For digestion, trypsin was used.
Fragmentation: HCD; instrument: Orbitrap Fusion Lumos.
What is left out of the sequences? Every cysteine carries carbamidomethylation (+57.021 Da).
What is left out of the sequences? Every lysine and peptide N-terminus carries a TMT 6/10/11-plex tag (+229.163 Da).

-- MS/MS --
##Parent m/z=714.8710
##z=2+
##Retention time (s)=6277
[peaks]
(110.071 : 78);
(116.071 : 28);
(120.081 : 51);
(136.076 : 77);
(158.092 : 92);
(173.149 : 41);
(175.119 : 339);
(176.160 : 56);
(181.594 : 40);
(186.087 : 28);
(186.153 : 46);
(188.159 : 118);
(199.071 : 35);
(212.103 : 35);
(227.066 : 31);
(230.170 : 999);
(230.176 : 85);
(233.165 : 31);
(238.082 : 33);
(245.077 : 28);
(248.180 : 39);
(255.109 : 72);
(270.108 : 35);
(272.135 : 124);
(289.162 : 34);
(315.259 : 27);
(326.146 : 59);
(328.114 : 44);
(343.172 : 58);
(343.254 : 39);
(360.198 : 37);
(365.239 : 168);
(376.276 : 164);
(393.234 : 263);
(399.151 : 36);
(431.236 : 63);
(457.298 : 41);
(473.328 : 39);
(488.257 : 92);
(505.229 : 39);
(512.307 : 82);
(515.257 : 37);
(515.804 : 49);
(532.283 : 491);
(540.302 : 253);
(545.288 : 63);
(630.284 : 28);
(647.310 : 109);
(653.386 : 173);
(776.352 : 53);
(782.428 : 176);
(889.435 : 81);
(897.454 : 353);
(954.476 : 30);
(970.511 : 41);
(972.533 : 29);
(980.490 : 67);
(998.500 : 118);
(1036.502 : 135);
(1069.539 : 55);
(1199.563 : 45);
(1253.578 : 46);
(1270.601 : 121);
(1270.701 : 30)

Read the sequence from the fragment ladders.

The precursor at m/z 714.8710, charge 2+, has a neutral mass of 1427.727 Da.

The y ions, taken from the C-terminus, build up from water plus a proton (19.018):
y1 175.119: +156.101 = R
y2 289.162: +114.043 = N
y3 360.198: +71.036 = A
y4 431.236: +71.038 = A
y5 532.283: +101.047 = T
y6 647.310: +115.027 = D
y7 776.352: +129.042 = E
y8 889.435: +113.083 = L/I
y9 1036.502: +147.067 = F
From the last y ion up to MH+: 392.23 = Y with the terminal +229.16

b ions: N-terminus first, starting mass one proton (1.007):
b1 393.234: +392.227 = Y with the terminal +229.16
b2 540.302: +147.068 = F
b3 653.386: +113.084 = L/I
b4 782.428: +129.042 = E
b5 897.454: +115.026 = D
b6 998.500: +101.046 = T
b7 1069.539: +71.039 = A
Last b ion to MH+ minus water: 341.19 = a gap, left open

The peptide that matches is YFLEDTAANR, with a calculated mass of 1427.725 Da. The masses do not tell L from I, so that choice is not read from the ladders.

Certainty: very high, 99%
Fragment assignments:
120.081 → F immonium
136.076 → Y immonium
158.092 → y1-NH3
175.119 → y1
186.087 → internal-AN
227.066 → internal-ED-H2O
230.170 → whole tag
245.077 → internal-ED
272.135 → y2-NH3
289.162 → y2
343.172 → y3-NH3
360.198 → y3
365.239 → a1
393.234 → b1
431.236 → y4
505.229 → internal-FLED
512.307 → a2
515.257 → y5-NH3
532.283 → y5
540.302 → b2
630.284 → y6-NH3
647.310 → y6
653.386 → b3
776.352 → y7
782.428 → b4
889.435 → y8
897.454 → b5
970.511 → a6
980.490 → b6-H2O
998.500 → b6
1036.502 → y9
1069.539 → b7